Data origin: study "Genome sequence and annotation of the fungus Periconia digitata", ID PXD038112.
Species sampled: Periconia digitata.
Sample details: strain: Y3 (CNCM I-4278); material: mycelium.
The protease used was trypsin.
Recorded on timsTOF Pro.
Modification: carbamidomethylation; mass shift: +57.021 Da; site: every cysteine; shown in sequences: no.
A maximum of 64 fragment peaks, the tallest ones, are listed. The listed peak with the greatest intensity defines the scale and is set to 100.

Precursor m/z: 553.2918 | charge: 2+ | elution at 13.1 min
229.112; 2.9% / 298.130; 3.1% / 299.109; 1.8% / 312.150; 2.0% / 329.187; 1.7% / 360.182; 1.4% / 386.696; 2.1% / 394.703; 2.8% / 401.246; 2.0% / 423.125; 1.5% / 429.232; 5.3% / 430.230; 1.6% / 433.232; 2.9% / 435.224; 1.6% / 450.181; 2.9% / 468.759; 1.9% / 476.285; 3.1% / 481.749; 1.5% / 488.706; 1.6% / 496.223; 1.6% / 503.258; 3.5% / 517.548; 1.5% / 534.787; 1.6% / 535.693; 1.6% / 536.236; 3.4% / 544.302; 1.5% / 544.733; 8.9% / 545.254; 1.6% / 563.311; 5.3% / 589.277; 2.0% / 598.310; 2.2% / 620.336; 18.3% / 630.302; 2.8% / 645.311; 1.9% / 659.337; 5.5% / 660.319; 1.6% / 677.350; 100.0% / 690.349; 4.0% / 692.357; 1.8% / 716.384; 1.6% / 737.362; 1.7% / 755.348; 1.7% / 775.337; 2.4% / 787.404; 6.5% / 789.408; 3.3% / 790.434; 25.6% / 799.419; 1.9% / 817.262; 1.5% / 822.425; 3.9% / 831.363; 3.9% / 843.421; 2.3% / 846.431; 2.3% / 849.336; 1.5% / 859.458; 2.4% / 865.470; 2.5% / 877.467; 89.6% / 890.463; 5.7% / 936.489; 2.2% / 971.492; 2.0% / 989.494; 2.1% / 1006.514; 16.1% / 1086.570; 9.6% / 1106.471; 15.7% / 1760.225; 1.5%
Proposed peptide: VESLGGSVTTR, probability 99%
Modifications: none
Elemental formula: C45H80N14O18
Error: -7.6 ppm
Cleavages seen: 7 of 10
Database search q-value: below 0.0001
Source protein: Large ribosomal subunit protein uL15/eL18 domain-containing protein (PDIGIT_LOCUS5269, A0A9W4UDD0)
Precursor neutral mass: 1104.569 Da
Matched peaks:
229.112; 2.9% = n/a / 298.130; 3.1% = n/a / 299.109; 1.8% = n/a / 312.150; 2.0% = n/a / 329.187; 1.7% = n/a / 360.182; 1.4% = y3-NH3 / 386.696; 2.1% = n/a / 394.703; 2.8% = n/a / 401.246; 2.0% = n/a / 423.125; 1.5% = n/a / 429.232; 5.3% = b4 / 430.230; 1.6% = y9-H2O(2+) / 433.232; 2.9% = n/a / 435.224; 1.6% = n/a / 450.181; 2.9% = n/a / 468.759; 1.9% = n/a / 476.285; 3.1% = y4 / 481.749; 1.5% = n/a / 488.706; 1.6% = n/a / 496.223; 1.6% = n/a / 503.258; 3.5% = n/a / 517.548; 1.5% = n/a / 534.787; 1.6% = n/a / 535.693; 1.6% = n/a / 536.236; 3.4% = n/a / 544.302; 1.5% = n/a / 544.733; 8.9% = n/a / 545.254; 1.6% = n/a / 563.311; 5.3% = y5 / 589.277; 2.0% = n/a / 598.310; 2.2% = n/a / 620.336; 18.3% = y6 / 630.302; 2.8% = b7 / 645.311; 1.9% = n/a / 659.337; 5.5% = y7-H2O / 660.319; 1.6% = y7-NH3 / 677.350; 100.0% = y7 / 690.349; 4.0% = n/a / 692.357; 1.8% = n/a / 716.384; 1.6% = n/a / 737.362; 1.7% = n/a / 755.348; 1.7% = n/a / 775.337; 2.4% = n/a / 787.404; 6.5% = n/a / 789.408; 3.3% = n/a / 790.434; 25.6% = y8 / 799.419; 1.9% = n/a / 817.262; 1.5% = n/a / 822.425; 3.9% = n/a / 831.363; 3.9% = n/a / 843.421; 2.3% = n/a / 846.431; 2.3% = n/a / 849.336; 1.5% = n/a / 859.458; 2.4% = y9-H2O / 865.470; 2.5% = n/a / 877.467; 89.6% = y9 / 890.463; 5.7% = n/a / 936.489; 2.2% = n/a / 971.492; 2.0% = n/a / 989.494; 2.1% = y10-NH3 / 1006.514; 16.1% = y10 / 1086.570; 9.6% = n/a / 1106.471; 15.7% = n/a / 1760.225; 1.5% = n/a